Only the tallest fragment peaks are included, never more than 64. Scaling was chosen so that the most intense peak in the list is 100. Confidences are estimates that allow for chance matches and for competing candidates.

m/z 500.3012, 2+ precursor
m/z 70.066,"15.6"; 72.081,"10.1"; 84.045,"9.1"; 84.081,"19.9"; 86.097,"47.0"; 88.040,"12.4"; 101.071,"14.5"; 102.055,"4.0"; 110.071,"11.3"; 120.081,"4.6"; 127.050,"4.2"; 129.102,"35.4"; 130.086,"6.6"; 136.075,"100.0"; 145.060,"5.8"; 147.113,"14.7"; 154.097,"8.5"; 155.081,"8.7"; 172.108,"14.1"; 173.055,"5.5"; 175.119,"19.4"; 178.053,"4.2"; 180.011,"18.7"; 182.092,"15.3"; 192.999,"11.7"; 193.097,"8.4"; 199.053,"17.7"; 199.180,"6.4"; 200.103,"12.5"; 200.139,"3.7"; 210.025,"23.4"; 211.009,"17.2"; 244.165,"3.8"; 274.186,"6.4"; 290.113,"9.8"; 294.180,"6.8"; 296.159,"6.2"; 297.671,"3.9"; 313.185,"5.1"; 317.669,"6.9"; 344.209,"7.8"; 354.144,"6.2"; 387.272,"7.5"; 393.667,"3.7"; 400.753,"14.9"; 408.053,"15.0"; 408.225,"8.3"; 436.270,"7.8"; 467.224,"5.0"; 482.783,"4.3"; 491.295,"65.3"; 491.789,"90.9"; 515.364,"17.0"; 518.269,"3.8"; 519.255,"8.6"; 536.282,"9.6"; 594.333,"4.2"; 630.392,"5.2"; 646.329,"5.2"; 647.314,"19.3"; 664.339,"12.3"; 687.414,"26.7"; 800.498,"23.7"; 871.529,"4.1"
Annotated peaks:
Imm-V	72.081
Imm-Q-NH3	84.045
Imm-K-NH3	84.081
Imm-L/I	86.097
Imm-D	88.040
a1	101.071
internal-GD-CO	145.060
a2	172.108
internal-GD	173.055
y1	175.119
b2-H2O	182.092
b2	200.103
y2	274.186
b3-NH3	296.159
b3	313.185
y6++	344.209
y3	387.272
y7++	400.753
y8++	436.270
b5-H2O	467.224
precursor-H2O++	491.295
precursor-NH3++	491.789
y4	515.364
y5	630.392
y6	687.414
y7	800.498
y8	871.529
Top hit: QALGDKIVR - 99%
Modified residues: none; Formula: C43H78N14O13; Mass error: +0.6 ppm; Matched intensity: 51%; Backbone bonds with an ion: 8 of 8; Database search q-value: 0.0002; Observed mass: 998.588 Da; Stretches of unproven order: none

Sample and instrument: The study's record names Homo sapiens and Mus musculus. Enzyme: trypsin. Instrument for these spectra: Q Exactive.